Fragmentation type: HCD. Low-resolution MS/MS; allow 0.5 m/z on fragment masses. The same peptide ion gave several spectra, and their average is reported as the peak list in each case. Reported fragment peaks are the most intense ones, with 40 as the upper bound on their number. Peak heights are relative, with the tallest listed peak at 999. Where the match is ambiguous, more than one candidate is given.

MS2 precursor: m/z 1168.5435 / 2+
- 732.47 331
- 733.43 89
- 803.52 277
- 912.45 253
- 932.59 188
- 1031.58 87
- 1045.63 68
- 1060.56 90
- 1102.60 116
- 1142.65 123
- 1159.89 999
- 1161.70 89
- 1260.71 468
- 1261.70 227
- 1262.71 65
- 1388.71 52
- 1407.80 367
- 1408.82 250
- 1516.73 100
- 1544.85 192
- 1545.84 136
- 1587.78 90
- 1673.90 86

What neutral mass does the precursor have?
Using (m/z − 1.00728) × 2, the mass is 2335.072 Da.

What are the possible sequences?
{"QAMGQFEHFTGGIEAPESLMR": "99%"}

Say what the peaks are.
[(732.47, "y(6)"), (803.52, "y(7)"), (932.59, "y(8)"), (1045.63, "y(9)"), (1102.60, "y(10)"), (1260.71, "y(12)"), (1407.80, "y(13)"), (1544.85, "y(14)"), (1673.90, "y(15)"), (1142.65, "y(11)-NH3"), (912.45, "b(8)-NH3"), (1516.73, "b(14)-NH3"), (1587.78, "b(15)-NH3"), (1159.89, "precursor-H2O^2"), (733.43, "y(6)+i"), (1261.70, "y(12)+i"), (1408.82, "y(13)+i"), (1545.84, "y(14)+i")]

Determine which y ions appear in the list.
y6, y7, y8, y9, y10, y12, y13, y14 and y15.